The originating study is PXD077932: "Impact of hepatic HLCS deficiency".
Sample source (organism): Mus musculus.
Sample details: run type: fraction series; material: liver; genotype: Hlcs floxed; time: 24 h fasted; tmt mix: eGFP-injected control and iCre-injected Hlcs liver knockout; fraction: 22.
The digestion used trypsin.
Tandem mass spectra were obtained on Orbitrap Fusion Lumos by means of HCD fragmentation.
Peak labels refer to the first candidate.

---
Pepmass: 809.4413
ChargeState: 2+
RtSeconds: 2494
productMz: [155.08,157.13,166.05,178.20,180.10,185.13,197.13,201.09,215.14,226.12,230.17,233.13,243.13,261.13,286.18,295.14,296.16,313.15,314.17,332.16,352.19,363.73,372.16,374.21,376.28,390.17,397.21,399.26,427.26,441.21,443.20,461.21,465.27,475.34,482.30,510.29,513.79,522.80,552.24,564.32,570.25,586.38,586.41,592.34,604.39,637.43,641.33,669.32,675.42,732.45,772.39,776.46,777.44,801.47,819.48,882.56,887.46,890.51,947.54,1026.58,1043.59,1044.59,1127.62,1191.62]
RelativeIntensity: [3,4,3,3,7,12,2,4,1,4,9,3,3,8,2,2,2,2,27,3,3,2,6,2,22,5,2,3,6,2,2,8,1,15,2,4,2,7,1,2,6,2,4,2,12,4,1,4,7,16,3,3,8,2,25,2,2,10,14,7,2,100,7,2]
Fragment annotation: 376.28 (y1), 475.34 (y2), 604.39 (y3), 675.42 (y4), 732.45 (y5), 819.48 (y6), 890.51 (y7), 947.54 (y8), 1044.59 (y9), 522.80 (y9++), 1191.62 (y10), 185.13 (b2), 314.17 (b3), 427.26 (b4), 586.38 (y3-H2O), 801.47 (y6-H2O), 465.27 (y8-H2O++), 1026.58 (y9-H2O), 513.79 (y9-H2O++), 1127.62 (y10-CH4SO), 296.16 (b3-H2O), 510.29 (b5-CH4SO), 157.13 (a2), 286.18 (a3), 399.26 (a4), 777.44 (precursor-CH4SO++), 155.08 (internal PG), 201.09 (internal AE), 215.14 (internal EL-CO), 226.12 (internal PGA), 233.13 (internal LM[Oxidation]-CO), 243.13 (internal EL), 261.13 (internal LM[Oxidation]), 313.15 (internal PGAS), 372.16 (internal ELM[Oxidation]-H2O), 390.17 (internal ELM[Oxidation]), 441.21 (internal PGASGA), 461.21 (internal AELM[Oxidation]), 230.17 (intact tag)
Peptide call: IAELM[Oxidation]PGASGAEVK[TMT6plex]
Probability correct: 99%
PTMs: oxidation on M5 and a TMT 6/10/11-plex tag on K14 | Monoisotopic mass: 1616.8646 Da | Intensity explained: 85% | Backbone bonds with an ion: 12 of 13 | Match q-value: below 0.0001 | Source protein: 26S proteasome regulatory subunit 8 (Psmc5, P62196) | Organism: Mus musculus | Observed mass: 1616.868 Da | Stretches of unproven order: I1-A2